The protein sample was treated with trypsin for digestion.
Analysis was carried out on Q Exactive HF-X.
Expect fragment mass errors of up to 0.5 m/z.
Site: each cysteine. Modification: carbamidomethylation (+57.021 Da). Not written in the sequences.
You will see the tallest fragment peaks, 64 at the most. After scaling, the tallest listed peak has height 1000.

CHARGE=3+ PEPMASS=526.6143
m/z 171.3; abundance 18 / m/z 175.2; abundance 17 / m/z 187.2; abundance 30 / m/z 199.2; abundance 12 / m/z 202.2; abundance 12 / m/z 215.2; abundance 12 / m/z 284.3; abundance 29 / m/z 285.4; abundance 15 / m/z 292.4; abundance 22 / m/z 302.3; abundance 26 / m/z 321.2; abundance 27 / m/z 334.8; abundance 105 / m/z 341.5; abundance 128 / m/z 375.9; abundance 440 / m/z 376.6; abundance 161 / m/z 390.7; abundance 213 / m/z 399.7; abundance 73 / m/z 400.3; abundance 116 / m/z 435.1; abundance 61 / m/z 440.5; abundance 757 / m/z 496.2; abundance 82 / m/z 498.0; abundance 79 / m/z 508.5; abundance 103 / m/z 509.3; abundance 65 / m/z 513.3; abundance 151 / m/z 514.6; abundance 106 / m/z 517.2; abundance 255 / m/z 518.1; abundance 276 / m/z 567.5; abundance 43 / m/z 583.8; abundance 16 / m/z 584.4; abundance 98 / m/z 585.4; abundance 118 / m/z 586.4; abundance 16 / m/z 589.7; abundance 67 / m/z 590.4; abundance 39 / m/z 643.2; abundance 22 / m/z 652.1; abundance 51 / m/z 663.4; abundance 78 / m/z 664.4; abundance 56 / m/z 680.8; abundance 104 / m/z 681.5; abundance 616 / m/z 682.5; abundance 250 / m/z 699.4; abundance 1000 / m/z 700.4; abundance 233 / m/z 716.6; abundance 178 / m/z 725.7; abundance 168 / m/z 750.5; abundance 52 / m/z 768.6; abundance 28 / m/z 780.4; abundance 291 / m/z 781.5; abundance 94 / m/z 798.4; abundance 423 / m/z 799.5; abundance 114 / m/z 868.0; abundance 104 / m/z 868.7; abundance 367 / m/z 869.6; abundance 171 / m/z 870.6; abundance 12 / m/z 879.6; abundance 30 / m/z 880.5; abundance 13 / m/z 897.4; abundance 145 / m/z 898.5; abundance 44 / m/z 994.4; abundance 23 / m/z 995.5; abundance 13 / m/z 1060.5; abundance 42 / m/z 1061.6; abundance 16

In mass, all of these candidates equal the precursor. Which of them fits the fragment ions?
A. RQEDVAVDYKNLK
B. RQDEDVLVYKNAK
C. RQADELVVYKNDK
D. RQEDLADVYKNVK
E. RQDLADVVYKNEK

Option E. b and y ions that find a matching peak: 10 for A, 5 for B, 3 for C, 5 for D and 22 for E.

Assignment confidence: 99%
Assigned peaks: 341.5 is y5²⁺ or b6-H2O²⁺, 390.7 is y6²⁺ or b7-H2O²⁺, 399.7 is b7²⁺, 440.5 is y7²⁺, 496.2 is b4-NH3, 498.0 is y8²⁺, 513.3 is b4, 518.1 is y4, 584.4 is b5, 589.7 is y10²⁺, 652.1 is b11²⁺, 663.4 is y5-H2O, 681.5 is y5, 682.5 is y5+i, 699.4 is b6, 700.4 is b6+i, 716.6 is b12²⁺, 780.4 is y6, 781.5 is y6+i, 798.4 is b7, 799.5 is b7+i, 897.4 is b8, 898.5 is b8+i, 994.4 is y8, 995.5 is y8+i, 1060.5 is b9, 1061.6 is b9+i